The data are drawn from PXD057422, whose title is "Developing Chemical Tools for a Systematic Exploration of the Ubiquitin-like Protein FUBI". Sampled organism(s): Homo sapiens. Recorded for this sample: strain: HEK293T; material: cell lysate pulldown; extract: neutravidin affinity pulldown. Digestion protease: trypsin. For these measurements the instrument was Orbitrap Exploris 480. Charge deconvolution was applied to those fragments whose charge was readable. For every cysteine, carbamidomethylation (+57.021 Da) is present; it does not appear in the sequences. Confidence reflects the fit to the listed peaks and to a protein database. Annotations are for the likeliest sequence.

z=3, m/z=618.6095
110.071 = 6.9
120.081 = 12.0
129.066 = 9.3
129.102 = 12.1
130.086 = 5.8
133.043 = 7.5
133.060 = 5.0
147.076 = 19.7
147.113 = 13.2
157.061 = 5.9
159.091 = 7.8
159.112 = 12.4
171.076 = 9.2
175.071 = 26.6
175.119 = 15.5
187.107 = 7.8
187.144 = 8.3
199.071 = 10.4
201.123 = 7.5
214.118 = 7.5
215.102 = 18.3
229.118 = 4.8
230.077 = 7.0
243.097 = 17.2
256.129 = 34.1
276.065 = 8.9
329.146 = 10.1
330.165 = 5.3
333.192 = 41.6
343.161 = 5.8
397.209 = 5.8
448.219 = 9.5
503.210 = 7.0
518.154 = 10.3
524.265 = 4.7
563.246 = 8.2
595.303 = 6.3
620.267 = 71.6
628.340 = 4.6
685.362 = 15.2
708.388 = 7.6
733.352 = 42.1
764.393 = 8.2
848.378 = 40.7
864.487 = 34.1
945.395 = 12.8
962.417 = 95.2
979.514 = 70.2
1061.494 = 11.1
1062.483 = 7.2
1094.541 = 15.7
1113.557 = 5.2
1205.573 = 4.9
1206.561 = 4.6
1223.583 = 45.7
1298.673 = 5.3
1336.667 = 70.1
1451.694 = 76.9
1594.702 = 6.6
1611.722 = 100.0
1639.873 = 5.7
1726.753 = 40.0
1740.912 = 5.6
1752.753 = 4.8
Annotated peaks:
175.119 → y1
524.265 → y4
595.303 → y5
708.388 → y6
864.487 → y7
979.514 → y8
1094.541 → y9
1223.583 → y10
1336.667 → y11
1451.694 → y12
1611.722 → y13
1726.753 → y14
243.097 → b2
518.154 → b4
1205.573 → y10-H2O
1206.561 → y10-NH3
1594.702 → y13-NH3
215.102 → a2
201.123 → int. DI-CO
229.118 → int. DI
276.065 → int. DC
120.081 → immonium F
133.043 → immonium C(cam)
Potential peptides:
1. [Delta:H(2)C(2)]-TDCDIEDDRLAAMFR (prob. 0.85)
2. none of these (prob. 0.15)
Modifications: an acetaldehyde adduct on the N-terminus | Precursor error: -0.9 ppm | Matched intensity: 48%